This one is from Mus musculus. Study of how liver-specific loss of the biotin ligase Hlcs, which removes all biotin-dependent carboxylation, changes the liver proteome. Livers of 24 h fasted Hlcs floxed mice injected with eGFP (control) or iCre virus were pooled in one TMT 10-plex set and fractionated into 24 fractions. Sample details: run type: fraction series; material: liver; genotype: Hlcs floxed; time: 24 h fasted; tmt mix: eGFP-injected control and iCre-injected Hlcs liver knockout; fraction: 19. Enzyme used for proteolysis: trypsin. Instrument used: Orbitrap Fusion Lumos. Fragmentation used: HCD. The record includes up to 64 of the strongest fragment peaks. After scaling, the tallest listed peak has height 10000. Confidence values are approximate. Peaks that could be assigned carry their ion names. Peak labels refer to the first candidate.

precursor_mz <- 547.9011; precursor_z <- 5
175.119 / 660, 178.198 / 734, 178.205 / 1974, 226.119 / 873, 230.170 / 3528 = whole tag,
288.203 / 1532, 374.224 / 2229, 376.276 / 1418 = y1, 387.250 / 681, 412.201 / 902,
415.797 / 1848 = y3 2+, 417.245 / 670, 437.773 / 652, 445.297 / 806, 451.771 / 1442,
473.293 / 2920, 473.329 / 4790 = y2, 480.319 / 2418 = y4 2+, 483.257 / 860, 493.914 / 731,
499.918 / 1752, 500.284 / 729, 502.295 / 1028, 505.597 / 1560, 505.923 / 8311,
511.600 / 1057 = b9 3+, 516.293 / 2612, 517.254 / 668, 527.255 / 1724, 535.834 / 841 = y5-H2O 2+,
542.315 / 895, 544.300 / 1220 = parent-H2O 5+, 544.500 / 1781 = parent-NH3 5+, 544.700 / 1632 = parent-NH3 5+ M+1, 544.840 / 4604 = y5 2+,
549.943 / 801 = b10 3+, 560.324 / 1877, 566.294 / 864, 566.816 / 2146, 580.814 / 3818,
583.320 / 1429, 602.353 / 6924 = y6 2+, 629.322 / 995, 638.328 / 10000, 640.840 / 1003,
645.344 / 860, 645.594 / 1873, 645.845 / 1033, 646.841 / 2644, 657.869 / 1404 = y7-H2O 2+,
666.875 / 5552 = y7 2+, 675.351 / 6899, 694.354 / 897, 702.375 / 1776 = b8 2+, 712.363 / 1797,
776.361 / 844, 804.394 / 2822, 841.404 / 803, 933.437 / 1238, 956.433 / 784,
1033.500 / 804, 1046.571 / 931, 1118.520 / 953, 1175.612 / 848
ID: GEK[+229.1629]EEEDK[+229.1629]EDEEK[+229.1629]PK[+229.1629] (confidence 99%)
Modified residues: a TMT 6/10/11-plex tag on K3, a TMT 6/10/11-plex tag on K8, a TMT 6/10/11-plex tag on K13 and a TMT 6/10/11-plex tag on K15 | Calculated monoisotopic mass: 2734.4684 Da | Intensity explained: 33% | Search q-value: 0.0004 | Protein: Heat shock protein HSP 90-beta (Hsp90ab1, P11499) | Residues: 235-249 | Protein's organism: Mus musculus | Measured neutral mass: 2734.469 Da | Residues whose order the peaks leave open: G1-K8